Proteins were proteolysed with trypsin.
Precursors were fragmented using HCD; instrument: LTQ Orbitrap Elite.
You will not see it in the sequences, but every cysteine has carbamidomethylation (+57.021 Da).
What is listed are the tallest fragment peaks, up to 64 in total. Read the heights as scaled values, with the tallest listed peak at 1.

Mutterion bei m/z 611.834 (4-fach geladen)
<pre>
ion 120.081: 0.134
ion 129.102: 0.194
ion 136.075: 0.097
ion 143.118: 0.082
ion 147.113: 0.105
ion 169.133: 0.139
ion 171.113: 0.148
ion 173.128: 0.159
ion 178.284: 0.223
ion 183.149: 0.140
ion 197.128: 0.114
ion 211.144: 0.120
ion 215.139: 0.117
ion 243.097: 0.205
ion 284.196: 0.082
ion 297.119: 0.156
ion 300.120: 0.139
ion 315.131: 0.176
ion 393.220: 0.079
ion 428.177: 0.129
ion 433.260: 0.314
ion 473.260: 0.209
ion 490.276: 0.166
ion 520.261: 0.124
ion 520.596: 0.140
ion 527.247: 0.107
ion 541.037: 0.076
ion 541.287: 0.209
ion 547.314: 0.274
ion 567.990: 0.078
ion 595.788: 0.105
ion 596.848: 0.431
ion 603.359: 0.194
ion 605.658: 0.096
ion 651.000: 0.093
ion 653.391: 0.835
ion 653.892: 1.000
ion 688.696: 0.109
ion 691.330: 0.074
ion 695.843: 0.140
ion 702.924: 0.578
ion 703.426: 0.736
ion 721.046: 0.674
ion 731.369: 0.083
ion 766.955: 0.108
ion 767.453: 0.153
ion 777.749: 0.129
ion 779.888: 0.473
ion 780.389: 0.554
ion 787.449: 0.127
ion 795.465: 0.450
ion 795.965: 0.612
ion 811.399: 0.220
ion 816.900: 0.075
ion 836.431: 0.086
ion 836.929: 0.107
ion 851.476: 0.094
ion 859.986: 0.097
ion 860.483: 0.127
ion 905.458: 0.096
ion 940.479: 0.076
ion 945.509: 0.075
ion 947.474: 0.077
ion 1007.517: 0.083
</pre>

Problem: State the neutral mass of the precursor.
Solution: From (m/z − 1.00728) × 4 we get 2443.307 Da.

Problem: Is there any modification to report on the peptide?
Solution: Modifications to report: none.

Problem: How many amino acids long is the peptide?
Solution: 26 residues long.

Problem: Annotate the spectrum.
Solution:
129.102	y(1)-H2O
143.118	a(2)
147.113	y(1)
171.113	b(2)
284.196	b(3)
520.261	y(17) 3+
520.596	y(17) 3+ isotope
541.037	y(23) 4+
595.788	y(13) 2+
651.000	y(21) 3+
688.696	y(22) 3+
691.330	y(7)
695.843	y(15) 2+
721.046	y(23) 3+
731.369	y(16) 2+
777.749	y(25) 3+
779.888	y(17) 2+
780.389	y(17) 2+ isotope
836.431	y(18) 2+
836.929	y(18) 2+ isotope
940.479	y(20) 2+
947.474	y(10)

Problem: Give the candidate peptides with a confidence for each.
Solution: LGLPLAAHLPASLGGEGAKDSVGGEK - firm